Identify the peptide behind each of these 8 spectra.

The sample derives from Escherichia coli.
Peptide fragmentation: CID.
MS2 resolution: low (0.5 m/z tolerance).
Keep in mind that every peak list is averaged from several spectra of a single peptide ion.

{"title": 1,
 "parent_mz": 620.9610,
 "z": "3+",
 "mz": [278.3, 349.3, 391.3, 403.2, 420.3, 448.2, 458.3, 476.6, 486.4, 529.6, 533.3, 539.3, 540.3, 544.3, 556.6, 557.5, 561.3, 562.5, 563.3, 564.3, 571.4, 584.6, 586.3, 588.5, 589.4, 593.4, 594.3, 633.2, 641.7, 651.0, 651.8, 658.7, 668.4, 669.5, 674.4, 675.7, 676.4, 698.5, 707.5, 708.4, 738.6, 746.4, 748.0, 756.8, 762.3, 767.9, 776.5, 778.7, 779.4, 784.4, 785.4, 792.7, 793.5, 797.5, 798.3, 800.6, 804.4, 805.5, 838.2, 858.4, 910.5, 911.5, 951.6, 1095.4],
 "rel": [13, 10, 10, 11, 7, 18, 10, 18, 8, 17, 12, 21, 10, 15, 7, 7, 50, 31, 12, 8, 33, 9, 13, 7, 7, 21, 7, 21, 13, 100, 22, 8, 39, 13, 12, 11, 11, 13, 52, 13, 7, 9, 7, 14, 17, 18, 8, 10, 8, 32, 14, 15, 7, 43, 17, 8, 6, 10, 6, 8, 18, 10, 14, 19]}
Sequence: YNAVIDQM(ox)LEEGTAYK
Confidence in the match: 99%
Formula: C81H125N19O29S
From protein: Glutamate--tRNA ligase (gltX, P04805)
Fragment ions: {"278.3": "b2", "349.3": "b3", "420.3": "a4", "448.2": "b4", "476.6": "b8 2+", "529.6": "y9 2+", "539.3": "y5", "540.3": "y5 M+1", "544.3": "b5-NH3", "561.3": "b5", "588.5": "b10-H2O 2+", "593.4": "y10 2+", "651.0": "y11 2+", "668.4": "y6", "669.5": "y6 M+1", "676.4": "b6", "698.5": "y12-H2O 2+", "707.5": "y12 2+", "748.0": "y13-H2O 2+", "756.8": "y13 2+", "779.4": "y7-H2O", "792.7": "y14 2+", "797.5": "y7", "804.4": "b7", "910.5": "y8", "911.5": "y8 M+1", "951.6": "b8"}

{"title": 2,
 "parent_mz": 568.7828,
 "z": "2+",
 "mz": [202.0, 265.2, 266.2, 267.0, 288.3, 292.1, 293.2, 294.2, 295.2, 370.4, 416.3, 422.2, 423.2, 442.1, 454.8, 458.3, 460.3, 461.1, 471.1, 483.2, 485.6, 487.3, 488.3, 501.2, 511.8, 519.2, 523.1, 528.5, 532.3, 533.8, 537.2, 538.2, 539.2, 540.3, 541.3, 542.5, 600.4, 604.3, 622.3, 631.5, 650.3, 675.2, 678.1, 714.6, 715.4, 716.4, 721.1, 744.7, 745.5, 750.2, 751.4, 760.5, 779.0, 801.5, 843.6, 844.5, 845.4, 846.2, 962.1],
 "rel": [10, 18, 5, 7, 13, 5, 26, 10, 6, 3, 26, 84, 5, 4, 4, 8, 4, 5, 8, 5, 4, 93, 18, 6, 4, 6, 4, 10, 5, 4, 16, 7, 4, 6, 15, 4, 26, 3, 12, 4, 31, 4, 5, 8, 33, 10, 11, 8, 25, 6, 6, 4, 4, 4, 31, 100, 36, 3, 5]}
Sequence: YEEDIAQLR
Confidence in the match: 99%
Formula: C49H77N13O18
From protein: Uncharacterized protein YrbL (yrbL, P64610)
Fragment ions: {"265.2": "a2", "288.3": "y2", "293.2": "b2", "416.3": "y3", "422.2": "b3", "423.2": "b3 M+1", "487.3": "y4", "488.3": "y4 M+1", "519.2": "b4-H2O", "537.2": "b4", "538.2": "b4 M+1", "600.4": "y5", "622.3": "a5", "650.3": "b5", "715.4": "y6", "716.4": "y6 M+1", "844.5": "y7", "845.4": "y7 M+1"}

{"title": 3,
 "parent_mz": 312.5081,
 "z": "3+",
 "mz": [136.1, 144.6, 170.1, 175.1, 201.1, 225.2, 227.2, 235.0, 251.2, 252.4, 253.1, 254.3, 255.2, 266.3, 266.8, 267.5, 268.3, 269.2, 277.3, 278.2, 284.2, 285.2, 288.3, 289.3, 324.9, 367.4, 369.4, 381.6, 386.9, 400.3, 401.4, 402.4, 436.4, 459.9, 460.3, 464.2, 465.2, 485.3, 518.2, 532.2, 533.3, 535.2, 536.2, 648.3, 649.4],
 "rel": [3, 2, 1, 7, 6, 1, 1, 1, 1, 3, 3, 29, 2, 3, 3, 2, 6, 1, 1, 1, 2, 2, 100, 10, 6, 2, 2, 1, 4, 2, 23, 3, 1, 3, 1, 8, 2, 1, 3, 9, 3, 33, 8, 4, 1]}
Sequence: YHYALLR
Confidence in the match: 95%
Formula: C45H66N12O10
From protein: Uncharacterized protein YbjX (ybjX, P75829)
Fragment ions: {"175.1": "y1", "201.1": "y3 2+", "268.3": "b4 2+", "288.3": "y2", "324.9": "b5 2+", "386.9": "y6 2+", "401.4": "y3", "402.4": "y3 M+1", "464.2": "b3", "465.2": "b3 M+1", "535.2": "b4", "536.2": "b4 M+1", "648.3": "b5", "649.4": "b5 M+1"}

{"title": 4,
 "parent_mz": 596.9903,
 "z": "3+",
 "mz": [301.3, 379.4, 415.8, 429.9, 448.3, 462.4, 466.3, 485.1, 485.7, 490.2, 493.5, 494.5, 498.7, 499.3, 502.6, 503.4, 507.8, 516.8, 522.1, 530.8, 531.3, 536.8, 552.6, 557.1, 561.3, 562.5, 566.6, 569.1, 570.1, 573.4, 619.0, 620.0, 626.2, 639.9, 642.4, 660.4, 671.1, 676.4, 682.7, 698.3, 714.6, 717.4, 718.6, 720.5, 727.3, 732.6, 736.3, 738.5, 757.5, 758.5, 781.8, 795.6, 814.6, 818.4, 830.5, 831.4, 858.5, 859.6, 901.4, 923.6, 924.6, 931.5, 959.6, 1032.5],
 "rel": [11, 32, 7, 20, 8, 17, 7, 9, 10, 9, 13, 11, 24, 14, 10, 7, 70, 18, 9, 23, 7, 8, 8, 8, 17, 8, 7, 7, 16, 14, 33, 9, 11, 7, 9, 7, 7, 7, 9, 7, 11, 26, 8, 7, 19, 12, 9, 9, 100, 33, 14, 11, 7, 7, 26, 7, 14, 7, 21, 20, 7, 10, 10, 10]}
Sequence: YHGDMLLTTPVISTLK
Confidence in the match: 99%
Formula: C81H133N19O24S
From protein: Lipopolysaccharide heptosyltransferase 3 (waaQ, P25742)
Fragment ions: {"301.3": "b2", "379.4": "y7 2+", "415.8": "b7 2+", "429.9": "y8 2+", "448.3": "y4", "466.3": "b8 2+", "507.8": "b9-H2O 2+", "516.8": "b9 2+", "561.3": "y5", "642.4": "y6-H2O", "660.4": "y6", "717.4": "b6", "718.6": "b6 M+1", "757.5": "y7", "758.5": "y7 M+1", "830.5": "b7", "831.4": "b7 M+1", "858.5": "y8", "859.6": "y8 M+1", "931.5": "b8", "959.6": "y9", "1032.5": "b9"}

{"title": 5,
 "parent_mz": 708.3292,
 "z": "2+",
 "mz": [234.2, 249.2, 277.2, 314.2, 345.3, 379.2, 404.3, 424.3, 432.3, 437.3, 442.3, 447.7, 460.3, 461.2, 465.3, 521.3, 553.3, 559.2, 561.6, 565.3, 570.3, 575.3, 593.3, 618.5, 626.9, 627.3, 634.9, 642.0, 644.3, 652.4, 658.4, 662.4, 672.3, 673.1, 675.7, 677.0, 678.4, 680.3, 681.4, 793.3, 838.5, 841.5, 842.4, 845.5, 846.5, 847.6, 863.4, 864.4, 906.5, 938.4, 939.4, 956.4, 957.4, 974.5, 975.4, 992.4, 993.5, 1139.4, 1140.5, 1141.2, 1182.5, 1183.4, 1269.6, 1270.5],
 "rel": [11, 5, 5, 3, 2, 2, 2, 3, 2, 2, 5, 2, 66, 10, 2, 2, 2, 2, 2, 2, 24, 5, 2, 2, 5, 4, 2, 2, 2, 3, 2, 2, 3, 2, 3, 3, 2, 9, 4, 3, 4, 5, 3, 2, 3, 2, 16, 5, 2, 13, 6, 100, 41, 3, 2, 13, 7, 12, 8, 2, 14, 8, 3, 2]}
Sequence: YLFEC(cam)KDPESK
Confidence in the match: 99%
Formula: C63H94N14O21S
From protein: Metal-binding protein ZinT (zinT, P76344)
Fragment ions: {"234.2": "y2", "249.2": "a2", "277.2": "b2", "424.3": "b3", "442.3": "y4-H2O", "460.3": "y4", "461.2": "y4 M+1", "553.3": "b4", "570.3": "y9 2+", "575.3": "y5", "841.5": "b6", "842.4": "b6 M+1", "845.5": "y7-H2O", "863.4": "y7", "864.4": "y7 M+1", "938.4": "b7-H2O", "956.4": "b7", "957.4": "b7 M+1", "974.5": "y8-H2O", "992.4": "y8", "993.5": "y8 M+1", "1139.4": "y9", "1140.5": "y9 M+1", "1182.5": "b9", "1183.4": "b9 M+1", "1269.6": "b10", "1270.5": "b10 M+1"}

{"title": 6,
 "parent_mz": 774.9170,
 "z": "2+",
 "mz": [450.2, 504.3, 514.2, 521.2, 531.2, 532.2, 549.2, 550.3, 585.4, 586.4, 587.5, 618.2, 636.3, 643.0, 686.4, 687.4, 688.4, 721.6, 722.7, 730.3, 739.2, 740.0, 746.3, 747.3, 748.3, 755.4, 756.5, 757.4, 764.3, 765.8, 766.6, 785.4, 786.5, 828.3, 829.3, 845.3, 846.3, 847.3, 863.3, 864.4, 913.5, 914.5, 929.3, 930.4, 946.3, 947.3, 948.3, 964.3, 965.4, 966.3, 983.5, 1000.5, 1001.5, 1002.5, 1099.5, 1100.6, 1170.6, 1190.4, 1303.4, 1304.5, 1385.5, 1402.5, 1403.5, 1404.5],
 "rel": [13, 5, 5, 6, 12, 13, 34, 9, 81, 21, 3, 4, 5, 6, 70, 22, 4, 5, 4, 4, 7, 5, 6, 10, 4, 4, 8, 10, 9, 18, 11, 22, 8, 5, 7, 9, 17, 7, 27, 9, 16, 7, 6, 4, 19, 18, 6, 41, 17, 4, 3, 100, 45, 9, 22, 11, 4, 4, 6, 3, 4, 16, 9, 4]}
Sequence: YTNAVSQVTPELVK
Confidence in the match: 99%
Formula: C69H113N17O23
From protein: Outer membrane protein Slp (slp, P37194)
Fragment ions: {"450.2": "b4", "521.2": "a5", "531.2": "b5-H2O", "532.2": "b5-NH3", "549.2": "b5", "550.3": "b5 M+1", "585.4": "y5", "586.4": "y5 M+1", "618.2": "b6-H2O", "636.3": "b6", "643.0": "y12 2+", "686.4": "y6", "687.4": "y6 M+1", "746.3": "b7-H2O", "747.3": "b7-NH3", "748.3": "b7-NH3 M+1", "764.3": "b7", "765.8": "precursor-H2O 2+", "785.4": "y7", "786.5": "y7 M+1", "845.3": "b8-H2O", "846.3": "b8-NH3", "847.3": "b8-NH3 M+1", "863.3": "b8", "864.4": "b8 M+1", "913.5": "y8", "914.5": "y8 M+1", "946.3": "b9-H2O", "964.3": "b9", "965.4": "b9 M+1", "983.5": "y9-NH3", "1000.5": "y9", "1001.5": "y9 M+1", "1099.5": "y10", "1100.6": "y10 M+1", "1170.6": "y11", "1190.4": "b11", "1303.4": "b12", "1304.5": "b12 M+1", "1402.5": "b13", "1403.5": "b13 M+1"}

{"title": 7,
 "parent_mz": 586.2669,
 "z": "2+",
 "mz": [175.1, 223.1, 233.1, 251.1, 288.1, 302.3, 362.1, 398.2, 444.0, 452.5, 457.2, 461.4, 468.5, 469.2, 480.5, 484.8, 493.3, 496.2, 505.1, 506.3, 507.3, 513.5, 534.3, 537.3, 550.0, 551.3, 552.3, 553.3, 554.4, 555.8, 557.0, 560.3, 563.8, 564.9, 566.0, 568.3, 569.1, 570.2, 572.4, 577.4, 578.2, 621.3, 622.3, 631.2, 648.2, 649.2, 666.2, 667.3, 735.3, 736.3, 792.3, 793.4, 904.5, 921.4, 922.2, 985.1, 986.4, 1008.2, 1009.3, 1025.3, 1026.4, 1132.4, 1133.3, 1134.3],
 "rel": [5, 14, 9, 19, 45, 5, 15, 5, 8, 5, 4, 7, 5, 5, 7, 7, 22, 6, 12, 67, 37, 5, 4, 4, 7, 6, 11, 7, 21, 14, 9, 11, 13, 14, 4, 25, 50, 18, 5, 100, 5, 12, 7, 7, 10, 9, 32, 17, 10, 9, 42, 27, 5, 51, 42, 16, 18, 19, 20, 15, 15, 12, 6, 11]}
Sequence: YSEGNDPYVK
Confidence in the match: 99%
Formula: C52H74N12O19
From protein: Periplasmic nitrate reductase (napA, P33937)
Fragment ions: {"223.1": "a2", "233.1": "b2-H2O", "251.1": "b2", "362.1": "b3-H2O", "461.4": "y8 2+", "506.3": "y4", "534.3": "b5-NH3", "551.3": "b5", "577.4": "precursor-H2O 2+", "621.3": "y5", "648.2": "b6-H2O", "666.2": "b6", "667.3": "b6 M+1", "735.3": "y6", "792.3": "y7", "793.4": "y7 M+1", "904.5": "y8-NH3", "921.4": "y8", "1025.3": "b9"}

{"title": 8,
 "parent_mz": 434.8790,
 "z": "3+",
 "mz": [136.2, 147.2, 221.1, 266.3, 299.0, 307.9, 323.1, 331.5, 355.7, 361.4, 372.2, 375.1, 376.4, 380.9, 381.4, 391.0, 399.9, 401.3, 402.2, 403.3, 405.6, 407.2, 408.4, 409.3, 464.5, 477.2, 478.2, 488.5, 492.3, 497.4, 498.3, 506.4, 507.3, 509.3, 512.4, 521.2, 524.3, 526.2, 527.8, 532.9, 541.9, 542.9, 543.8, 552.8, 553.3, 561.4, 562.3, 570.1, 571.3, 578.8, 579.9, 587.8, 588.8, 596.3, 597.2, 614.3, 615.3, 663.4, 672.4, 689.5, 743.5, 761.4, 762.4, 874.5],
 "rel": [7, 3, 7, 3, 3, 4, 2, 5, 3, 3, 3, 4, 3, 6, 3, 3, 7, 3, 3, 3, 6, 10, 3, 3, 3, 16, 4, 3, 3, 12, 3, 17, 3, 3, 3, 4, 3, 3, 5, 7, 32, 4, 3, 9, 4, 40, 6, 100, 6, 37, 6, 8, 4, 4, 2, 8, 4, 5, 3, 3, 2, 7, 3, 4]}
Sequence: YGAHIFHTNDK
Confidence in the match: 99%
Formula: C59H83N17O17
From protein: UDP-galactopyranose mutase (glf, P37747)
Fragment ions: {"147.2": "y1", "221.1": "b2", "477.2": "y4", "478.2": "y4 M+1", "497.4": "y8-H2O 2+", "506.4": "y8 2+", "524.3": "b5-H2O", "541.9": "y9 2+", "561.4": "y10-H2O 2+", "570.1": "y10 2+ or b10-H2O 2+", "578.8": "b10 2+", "614.3": "y5", "615.3": "y5 M+1", "761.4": "y6", "762.4": "y6 M+1", "874.5": "y7"}